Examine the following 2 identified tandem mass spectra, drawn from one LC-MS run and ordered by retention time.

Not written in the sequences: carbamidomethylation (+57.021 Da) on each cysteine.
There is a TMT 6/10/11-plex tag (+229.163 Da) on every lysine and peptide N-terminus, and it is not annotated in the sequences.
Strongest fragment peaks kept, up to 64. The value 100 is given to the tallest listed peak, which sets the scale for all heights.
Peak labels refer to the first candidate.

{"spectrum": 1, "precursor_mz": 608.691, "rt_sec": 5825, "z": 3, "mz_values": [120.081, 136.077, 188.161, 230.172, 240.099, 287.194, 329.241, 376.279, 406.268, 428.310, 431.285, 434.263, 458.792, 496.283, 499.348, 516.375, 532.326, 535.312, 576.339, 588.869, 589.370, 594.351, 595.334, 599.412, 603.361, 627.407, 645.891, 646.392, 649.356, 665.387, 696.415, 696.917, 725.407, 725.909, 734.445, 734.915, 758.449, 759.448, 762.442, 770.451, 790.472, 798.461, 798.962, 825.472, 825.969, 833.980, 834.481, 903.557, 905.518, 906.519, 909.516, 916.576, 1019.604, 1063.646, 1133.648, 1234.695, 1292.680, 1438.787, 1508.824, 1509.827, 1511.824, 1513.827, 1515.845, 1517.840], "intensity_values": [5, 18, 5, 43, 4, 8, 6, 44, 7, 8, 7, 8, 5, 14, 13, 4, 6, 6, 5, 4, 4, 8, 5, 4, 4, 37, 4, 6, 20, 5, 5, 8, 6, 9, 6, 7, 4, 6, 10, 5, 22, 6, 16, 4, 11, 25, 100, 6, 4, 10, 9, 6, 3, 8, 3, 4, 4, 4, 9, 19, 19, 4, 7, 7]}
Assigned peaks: {"y_1 +K": 376.279, "y_2 +W(diox)": 594.351, "y_3 +A": 665.387, "b_1 +V": 329.241, "b_2 +V": 428.310, "b_3 +A": 499.348, "b_4 +Q": 627.407, "b_5 +Y": 790.472, "b_6 +L": 903.557, "y_2-H2O": 576.339, "a_4": 599.412, "immonium Y": 136.077, "whole tag": 230.172}
Matches: {"VVAQYLQQAW(diox)K": "90%"}
Theoretical neutral mass: 1823.0347 Da | Matched intensity: 32% | Protein's organism: Desulfitobacterium hafniense

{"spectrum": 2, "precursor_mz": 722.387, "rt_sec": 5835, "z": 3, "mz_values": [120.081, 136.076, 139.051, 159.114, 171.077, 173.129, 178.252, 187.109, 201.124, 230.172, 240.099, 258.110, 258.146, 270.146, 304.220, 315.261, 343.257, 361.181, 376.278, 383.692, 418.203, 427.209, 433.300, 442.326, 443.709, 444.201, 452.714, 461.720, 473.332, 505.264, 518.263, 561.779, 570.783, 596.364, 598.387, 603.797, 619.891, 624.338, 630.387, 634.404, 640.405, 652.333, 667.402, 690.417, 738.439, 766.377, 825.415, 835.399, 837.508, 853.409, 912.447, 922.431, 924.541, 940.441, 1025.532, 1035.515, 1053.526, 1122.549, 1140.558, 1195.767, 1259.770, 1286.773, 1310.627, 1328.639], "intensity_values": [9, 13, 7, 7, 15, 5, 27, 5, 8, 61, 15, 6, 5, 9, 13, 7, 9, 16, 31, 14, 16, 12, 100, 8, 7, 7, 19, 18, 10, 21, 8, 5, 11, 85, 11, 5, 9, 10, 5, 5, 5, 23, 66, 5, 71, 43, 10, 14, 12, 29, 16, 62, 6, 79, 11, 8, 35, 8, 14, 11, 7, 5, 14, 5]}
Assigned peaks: {"y_1 +K": 376.278, "y_2 +G": 433.300, "y_3 +Y": 596.364, "y_4 +A": 667.402, "y_5 +A": 738.439, "y_6 +V": 837.508, "y_7 +S": 924.541, "b_2 +GW(diox)": 505.264, "b_3 +F": 652.333, "b_4 +N": 766.377, "b_5 +S": 853.409, "b_6 +S": 940.441, "b_7 +L": 1053.526, "b_8 +S": 1140.558, "b_10 +TS": 1328.639, "b_5-H2O": 835.399, "b_6-H2O": 922.431, "b_7-H2O": 1035.515, "b_8-H2O": 1122.549, "b_10-H2O": 1310.627, "a_3": 624.338, "a_5": 825.415, "a_6": 912.447, "a_7": 1025.532, "internal-SV-CO": 159.114, "internal-SL-CO": 173.129, "internal-SV": 187.109, "internal-SL": 201.124, "internal-SVA": 258.146, "immonium F": 120.081, "immonium Y": 136.076, "whole tag": 230.172}
Matches: {"GW(diox)FNSSLSTSVAAYGK": "90%"}
Theoretical neutral mass: 2164.1206 Da | Matched intensity: 73% | Protein's organism: Desulfitobacterium hafniense

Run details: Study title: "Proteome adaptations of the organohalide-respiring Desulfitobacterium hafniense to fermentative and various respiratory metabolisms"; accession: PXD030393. Sample origin: Desulfitobacterium hafniense DCB-2. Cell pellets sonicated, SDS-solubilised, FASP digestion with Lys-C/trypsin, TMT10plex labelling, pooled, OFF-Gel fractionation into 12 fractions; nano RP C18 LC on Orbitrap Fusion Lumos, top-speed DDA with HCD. Digestion enzyme: trypsin. Fragmentation: HCD; instrument: Orbitrap Fusion Lumos.